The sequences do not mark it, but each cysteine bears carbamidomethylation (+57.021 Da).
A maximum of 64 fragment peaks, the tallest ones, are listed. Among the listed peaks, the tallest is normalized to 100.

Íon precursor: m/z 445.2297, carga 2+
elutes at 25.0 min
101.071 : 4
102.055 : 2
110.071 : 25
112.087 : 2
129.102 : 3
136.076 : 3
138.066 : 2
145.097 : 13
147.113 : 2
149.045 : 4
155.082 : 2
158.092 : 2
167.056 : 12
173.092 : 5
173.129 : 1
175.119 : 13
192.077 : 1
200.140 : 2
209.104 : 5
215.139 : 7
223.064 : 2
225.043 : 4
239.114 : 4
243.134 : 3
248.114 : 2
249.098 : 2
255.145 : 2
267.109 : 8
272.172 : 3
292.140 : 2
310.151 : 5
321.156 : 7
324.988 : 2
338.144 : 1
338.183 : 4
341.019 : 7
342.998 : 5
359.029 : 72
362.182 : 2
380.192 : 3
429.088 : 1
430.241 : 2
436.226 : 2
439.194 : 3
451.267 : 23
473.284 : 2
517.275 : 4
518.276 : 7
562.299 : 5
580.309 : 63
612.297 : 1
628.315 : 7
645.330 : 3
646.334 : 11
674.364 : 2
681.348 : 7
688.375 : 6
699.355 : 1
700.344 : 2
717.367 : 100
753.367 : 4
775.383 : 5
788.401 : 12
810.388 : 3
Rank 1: TAHEIYR
Confidence: 0.99
Alternatives: none close
Calculated monoisotopic mass: 888.4454 Da
Error: -0.6 ppm
Intensity explained: 63%
Precursor neutral mass: 888.445 Da
Order taken from the database: none
What each peak is:
* 175.119 = y1
* 338.183 = y2
* 451.267 = y3
* 580.309 = y4
* 717.367 = y5
* 788.401 = y6
* 173.092 = b2
* 310.151 = b3
* 439.194 = b4
* 158.092 = y1-NH3
* 321.156 = y2-NH3
* 562.299 = y4-H2O
* 699.355 = y5-H2O
* 700.344 = y5-NH3
* 155.082 = b2-H2O
* 292.140 = b3-H2O
* 145.097 = a2
* 436.226 = precursor-H2O 2+
* 209.104 = AH internal
* 215.139 = EI-CO internal
* 239.114 = HE-CO internal
* 243.134 = EI internal
* 249.098 = HE-H2O internal
* 267.109 = HE internal
* 338.144 = AHE internal
* 362.182 = HEI-H2O internal
* 380.192 = HEI internal
* 102.055 = E immonium
* 110.071 = H immonium
* 112.087 = R-NH3 immonium
* 136.076 = Y immonium

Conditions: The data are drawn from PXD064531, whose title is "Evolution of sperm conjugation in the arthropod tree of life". Experimental condition: organism: Cuerna striata; material: spermatostyles (pooled from several males); extract: SDS-PAGE gel slice, in-gel tryptic digest; fraction: gel slice 3. The peptides result from digestion with trypsin. The measurements were made on Orbitrap Fusion Lumos.